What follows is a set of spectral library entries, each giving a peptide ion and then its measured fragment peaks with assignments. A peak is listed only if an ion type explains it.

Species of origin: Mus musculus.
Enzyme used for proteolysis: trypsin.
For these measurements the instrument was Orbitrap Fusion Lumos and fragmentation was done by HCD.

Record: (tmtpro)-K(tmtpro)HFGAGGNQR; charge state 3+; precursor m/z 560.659
110.071 211 H immonium
175.119 575 y1
305.214 458 tag ion
369.263 273 b1 2+
437.792 523 b2 2+
511.326 225 b3 2+
531.266 181 y5
602.302 178 y6
659.323 999 y7
689.399 151 b8 2+
806.391 833 y8
926.424 193 y9-NH3
943.451 959 y9
Conf.: 99%